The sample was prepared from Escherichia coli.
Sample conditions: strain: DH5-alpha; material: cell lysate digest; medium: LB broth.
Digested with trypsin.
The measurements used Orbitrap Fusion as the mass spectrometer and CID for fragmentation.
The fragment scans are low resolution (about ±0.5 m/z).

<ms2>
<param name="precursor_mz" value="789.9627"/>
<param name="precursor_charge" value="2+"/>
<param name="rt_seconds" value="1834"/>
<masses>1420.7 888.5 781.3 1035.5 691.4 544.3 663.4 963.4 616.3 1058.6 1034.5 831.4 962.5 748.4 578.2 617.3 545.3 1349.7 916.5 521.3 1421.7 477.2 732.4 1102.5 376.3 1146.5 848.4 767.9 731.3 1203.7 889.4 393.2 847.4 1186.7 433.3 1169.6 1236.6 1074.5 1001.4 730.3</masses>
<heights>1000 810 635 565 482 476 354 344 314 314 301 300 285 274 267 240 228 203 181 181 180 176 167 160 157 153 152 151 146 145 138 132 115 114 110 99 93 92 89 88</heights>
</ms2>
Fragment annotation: {"y1": 376.3, "y2": 477.2, "y3": 663.4, "y5": 831.4, "y6": 888.5, "y8": 1058.6, "y9": 1186.7, "b1": 393.2, "b2": 521.3, "b3": 578.2, "b4": 691.4, "b5": 748.4, "b7": 916.5, "b8": 1102.5, "b9": 1203.7, "y9-17": 1169.6, "b5-18": 730.3, "b5-17": 731.3, "a8": 1074.5, "parent-18^2": 781.3, "y6 13C": 889.4}
Leading candidate: [TMT6plex]-YQGIGPAWTK[TMT6plex] [almost certain, 99%]
Chemical formula: C69[13C]8H117N15[15N]2O18
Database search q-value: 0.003
From protein: Aerobic glycerol-3-phosphate dehydrogenase (glpD, P13035)
Observed mass: 1577.911 Da
Specificity: one end was not made by the enzyme